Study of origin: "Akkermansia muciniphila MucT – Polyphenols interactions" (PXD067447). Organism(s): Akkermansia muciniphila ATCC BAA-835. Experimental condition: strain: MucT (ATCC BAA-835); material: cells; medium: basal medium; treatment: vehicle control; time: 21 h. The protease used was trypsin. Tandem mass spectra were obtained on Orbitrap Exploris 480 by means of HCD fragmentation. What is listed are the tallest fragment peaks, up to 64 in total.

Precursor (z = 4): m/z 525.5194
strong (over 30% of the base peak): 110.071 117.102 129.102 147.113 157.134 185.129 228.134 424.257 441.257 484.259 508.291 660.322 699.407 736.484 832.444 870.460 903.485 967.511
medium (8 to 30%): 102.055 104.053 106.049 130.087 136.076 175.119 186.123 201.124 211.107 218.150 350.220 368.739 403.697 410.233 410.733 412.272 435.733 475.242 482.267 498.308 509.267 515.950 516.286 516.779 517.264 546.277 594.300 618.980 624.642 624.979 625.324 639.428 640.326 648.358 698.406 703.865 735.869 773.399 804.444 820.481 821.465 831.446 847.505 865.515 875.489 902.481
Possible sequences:
1) VQESGKPM[+15.9949]KMPPLNAYHR [0.50]
2) VQESGKPMKM[+15.9949]PPLNAYHR [0.45]
The peaks do not settle the modification site.
Taxon: Akkermansia muciniphila | Measured neutral mass: 2098.048 Da
Labelled peaks under the best match:
mz,ion
102.055,imm(E)
104.053,imm(M)
110.071,imm(H)
136.076,imm(Y)
175.119,y1
211.107,b2-17
228.134,b2
435.733,y7(2+)
475.242,y3
484.259,y8(2+)
546.277,y4
624.642,y16(3+)
624.979,y16(3+)+i
660.322,y5
735.869,y12(2+)
773.399,y6
870.460,y7
967.511,y8